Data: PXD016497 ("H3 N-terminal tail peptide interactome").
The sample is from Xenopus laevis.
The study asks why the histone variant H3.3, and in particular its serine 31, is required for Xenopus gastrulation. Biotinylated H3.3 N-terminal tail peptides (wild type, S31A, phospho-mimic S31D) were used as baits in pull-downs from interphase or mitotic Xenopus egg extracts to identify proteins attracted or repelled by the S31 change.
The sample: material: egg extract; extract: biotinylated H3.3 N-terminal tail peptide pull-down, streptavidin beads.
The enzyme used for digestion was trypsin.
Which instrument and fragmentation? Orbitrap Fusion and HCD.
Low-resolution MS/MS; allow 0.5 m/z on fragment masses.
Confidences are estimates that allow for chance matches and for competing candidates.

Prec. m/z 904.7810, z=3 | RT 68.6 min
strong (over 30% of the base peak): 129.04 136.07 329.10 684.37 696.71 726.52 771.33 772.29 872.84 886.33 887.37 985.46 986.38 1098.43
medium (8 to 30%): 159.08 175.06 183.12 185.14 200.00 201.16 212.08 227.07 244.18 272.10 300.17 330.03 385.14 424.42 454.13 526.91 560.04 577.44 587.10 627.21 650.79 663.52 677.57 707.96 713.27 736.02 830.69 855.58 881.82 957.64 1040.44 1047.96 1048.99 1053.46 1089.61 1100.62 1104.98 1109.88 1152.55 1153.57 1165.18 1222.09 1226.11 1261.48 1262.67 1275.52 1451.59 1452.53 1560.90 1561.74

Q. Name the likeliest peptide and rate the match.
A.
- AQEIAM[+15.9949]QNHLPCVYLVDSGGANLPR: near certain, 99%

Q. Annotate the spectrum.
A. 136.07 is immonium Y | 175.06 is y1 | 200.00 is b2 | 272.10 is y2 | 329.10 is b3 | 385.14 is y3 | 627.21 is y6 | 684.37 is y7 | 726.52 is b13²⁺ | 771.33 is y8 | 772.29 is y8 isotope | 855.58 is b15-H2O²⁺ | 886.33 is y9 | 887.37 is y9 isotope | 985.46 is y10 | 986.38 is y10 isotope | 1098.43 is y11 | 1100.62 is y20²⁺ | 1152.55 is b10 | 1153.57 is b10 isotope | 1261.48 is y12 | 1262.67 is y12 isotope | 1451.59 is b13 | 1452.53 is b13 isotope